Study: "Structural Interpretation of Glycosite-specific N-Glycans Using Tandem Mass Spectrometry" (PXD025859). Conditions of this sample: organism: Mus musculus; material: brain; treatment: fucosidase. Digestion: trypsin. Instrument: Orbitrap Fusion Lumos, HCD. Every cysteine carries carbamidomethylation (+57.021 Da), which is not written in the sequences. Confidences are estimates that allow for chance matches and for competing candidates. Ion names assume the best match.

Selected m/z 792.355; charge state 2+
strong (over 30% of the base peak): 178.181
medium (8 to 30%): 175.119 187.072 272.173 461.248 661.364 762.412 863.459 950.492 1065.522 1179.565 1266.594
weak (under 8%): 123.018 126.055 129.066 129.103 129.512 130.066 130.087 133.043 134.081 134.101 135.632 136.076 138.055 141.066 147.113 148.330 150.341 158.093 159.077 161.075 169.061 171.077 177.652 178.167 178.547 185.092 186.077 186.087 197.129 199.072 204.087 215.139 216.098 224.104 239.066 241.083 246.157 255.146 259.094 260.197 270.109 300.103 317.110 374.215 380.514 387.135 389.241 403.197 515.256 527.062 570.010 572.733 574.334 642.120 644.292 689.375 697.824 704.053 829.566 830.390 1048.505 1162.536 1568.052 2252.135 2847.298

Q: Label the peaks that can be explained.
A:
mz,ion
158.09,y1-NH3
159.08,a2
169.06,b2-H2O
175.12,y1
187.07,b2
216.10,internal-SQ
246.16,y2
300.10,b3-H2O
317.11,internal-SNN[+0.9840]
374.22,y3
387.14,b4-H2O
461.25,y4
574.33,y5
661.36,y6
762.41,y7
863.46,y8
950.49,y9
1065.52,y10
1162.54,y11-NH3
1179.57,y11
1266.59,y12

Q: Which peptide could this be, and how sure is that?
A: EGMSNN[+0.9840]STTSISQAR
Certainty: confident, 99%

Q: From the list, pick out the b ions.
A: b2.

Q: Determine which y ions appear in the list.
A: y1, y2, y3, y4, y5, y6, y7, y8, y9, y10, y11 and y12.